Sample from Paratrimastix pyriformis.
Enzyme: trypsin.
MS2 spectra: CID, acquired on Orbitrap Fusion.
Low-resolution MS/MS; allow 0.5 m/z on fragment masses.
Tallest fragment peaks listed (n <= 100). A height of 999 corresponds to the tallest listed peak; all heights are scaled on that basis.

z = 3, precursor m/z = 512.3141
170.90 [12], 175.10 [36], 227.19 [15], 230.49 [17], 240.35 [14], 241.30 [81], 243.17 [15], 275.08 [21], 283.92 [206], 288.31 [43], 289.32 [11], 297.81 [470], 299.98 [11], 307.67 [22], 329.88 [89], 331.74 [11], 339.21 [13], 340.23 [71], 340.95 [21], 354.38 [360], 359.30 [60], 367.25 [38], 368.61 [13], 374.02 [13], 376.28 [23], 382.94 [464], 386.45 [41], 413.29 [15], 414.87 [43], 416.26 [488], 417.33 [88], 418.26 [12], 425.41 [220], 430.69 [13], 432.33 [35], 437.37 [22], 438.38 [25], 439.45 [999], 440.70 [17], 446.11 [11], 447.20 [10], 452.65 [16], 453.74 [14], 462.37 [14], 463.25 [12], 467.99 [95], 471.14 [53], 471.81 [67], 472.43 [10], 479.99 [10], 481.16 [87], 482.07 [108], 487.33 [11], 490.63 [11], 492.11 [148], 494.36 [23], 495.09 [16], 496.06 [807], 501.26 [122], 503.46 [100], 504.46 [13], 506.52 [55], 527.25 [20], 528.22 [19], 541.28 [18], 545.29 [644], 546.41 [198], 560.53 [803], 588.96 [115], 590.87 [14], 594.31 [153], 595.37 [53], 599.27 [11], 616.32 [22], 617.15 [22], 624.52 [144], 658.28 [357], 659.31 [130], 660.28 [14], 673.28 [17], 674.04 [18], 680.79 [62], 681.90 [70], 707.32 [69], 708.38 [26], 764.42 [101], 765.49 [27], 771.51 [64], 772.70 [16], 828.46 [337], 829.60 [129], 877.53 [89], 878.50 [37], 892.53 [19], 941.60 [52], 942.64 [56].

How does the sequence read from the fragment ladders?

Converting the precursor at m/z 512.3141 (3+) to neutral mass gives 1533.920 Da.

The y series is read from the C-terminus and starts from water plus a proton (19.018):
y1 175.10: +156.08 = R
y2 288.31: +113.21 = L/I
y3 359.30: +70.99 = A
y4 416.26: +56.96 = G
y5 545.29: +129.03 = E
y6 658.28: +112.99 = L/I
y7 771.51: +113.23 = L/I
y8 828.46: +56.95 = G
y9 941.60: +113.14 = L/I
Gap between the last y ion and the whole peptide (MH+): 593.33 = unidentified residues

b-ion series, N-terminus onward, starting at 1.007 (a proton):
b1 367.25: +366.24 = H with the terminal +229.16
b2 481.16: +113.91 = N
b3 594.31: +113.15 = L/I
b4 707.32: +113.01 = L/I
b5 764.42: +57.10 = G
b6 877.53: +113.11 = L/I

The matched sequence, (+229.16)-HNLLGLLEGAIR, has a theoretical mass of 1533.919 Da. The ladders do not distinguish L from I.

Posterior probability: 99%
Peaks accounted for:
175.10 → y1
288.31 → y2
359.30 → y3
416.26 → y4
545.29 → y5
658.28 → y6
329.88 → y6++
771.51 → y7
386.45 → y7++
828.46 → y8
414.87 → y8++
941.60 → y9
367.25 → b1
481.16 → b2
241.30 → b2++
594.31 → b3
297.81 → b3++
707.32 → b4
354.38 → b4++
764.42 → b5
382.94 → b5++
877.53 → b6
439.45 → b6++
496.06 → b7++
560.53 → b8++
588.96 → b9++
624.52 → b10++
680.79 → b11++
417.33 → y4 iso1
546.41 → y5 iso1
595.37 → b3 iso1
659.31 → y6 iso1
708.38 → b4 iso1
765.49 → b5 iso1
772.70 → y7 iso1
829.60 → y8 iso1
878.50 → b6 iso1